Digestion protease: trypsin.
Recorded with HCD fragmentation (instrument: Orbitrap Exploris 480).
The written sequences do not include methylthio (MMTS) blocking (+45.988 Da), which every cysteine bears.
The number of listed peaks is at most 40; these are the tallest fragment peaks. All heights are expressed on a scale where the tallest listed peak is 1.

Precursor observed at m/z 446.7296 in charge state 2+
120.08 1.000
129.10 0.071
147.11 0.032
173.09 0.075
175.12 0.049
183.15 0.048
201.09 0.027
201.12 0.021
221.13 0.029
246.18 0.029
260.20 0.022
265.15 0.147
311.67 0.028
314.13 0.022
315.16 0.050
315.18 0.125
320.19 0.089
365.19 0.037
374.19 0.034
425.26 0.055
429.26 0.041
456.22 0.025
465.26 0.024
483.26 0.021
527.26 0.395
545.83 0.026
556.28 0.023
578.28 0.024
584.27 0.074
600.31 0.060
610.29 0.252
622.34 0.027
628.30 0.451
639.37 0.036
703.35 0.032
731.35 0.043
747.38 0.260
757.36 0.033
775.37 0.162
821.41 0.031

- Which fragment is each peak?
  265.15: y2 | 578.28: y5 | 821.41: y7 | 315.18: b3 | 527.26: b5 | 628.30: b6 | 775.37: b7 | 610.29: b6-H2O | 757.36: b7-H2O | 600.31: a6 | 747.38: a7 | 314.13: internal PN[+0.9840]T | 456.22: internal SRPN[+0.9840] | 120.08: imm(F)

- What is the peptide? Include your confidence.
  1) ASRPN[+0.9840]TFV: very high, 98%

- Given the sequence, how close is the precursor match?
  The mass error is -0.4 ppm, as the calculated m/z is 446.7298.